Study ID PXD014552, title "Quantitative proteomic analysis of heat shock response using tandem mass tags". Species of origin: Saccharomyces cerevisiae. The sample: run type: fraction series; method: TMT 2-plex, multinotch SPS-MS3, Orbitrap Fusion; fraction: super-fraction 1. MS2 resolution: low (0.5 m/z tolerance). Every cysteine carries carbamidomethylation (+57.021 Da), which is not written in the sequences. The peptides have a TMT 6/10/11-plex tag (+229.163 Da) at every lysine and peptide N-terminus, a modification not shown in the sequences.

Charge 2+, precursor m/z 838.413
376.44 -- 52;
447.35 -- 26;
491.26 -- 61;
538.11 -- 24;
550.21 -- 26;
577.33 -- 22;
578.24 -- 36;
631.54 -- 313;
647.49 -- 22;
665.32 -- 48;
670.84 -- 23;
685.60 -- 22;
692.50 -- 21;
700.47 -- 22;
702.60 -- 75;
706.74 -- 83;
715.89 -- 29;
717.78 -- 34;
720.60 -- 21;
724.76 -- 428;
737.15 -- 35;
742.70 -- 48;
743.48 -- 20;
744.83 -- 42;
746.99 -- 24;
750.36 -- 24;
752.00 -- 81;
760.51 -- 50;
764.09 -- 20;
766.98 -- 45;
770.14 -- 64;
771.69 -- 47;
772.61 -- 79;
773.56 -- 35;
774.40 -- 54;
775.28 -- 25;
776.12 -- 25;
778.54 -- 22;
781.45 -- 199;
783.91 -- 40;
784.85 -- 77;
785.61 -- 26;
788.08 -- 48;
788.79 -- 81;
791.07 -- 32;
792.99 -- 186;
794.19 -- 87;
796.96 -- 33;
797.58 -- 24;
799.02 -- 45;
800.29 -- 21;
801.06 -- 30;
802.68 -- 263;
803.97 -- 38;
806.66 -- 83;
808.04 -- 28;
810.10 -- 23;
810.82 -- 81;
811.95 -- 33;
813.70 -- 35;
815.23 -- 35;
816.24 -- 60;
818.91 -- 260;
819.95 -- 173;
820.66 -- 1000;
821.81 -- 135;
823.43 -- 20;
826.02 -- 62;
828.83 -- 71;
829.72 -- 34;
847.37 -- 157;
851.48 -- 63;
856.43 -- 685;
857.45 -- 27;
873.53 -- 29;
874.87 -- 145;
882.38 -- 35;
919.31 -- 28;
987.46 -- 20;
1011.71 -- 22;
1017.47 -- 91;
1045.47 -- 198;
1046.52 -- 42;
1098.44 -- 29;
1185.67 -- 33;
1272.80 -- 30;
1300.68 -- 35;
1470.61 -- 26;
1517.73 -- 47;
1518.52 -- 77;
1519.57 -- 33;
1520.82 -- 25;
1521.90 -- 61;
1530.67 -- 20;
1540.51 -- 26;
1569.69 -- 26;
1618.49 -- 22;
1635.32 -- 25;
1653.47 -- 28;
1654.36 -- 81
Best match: unassigned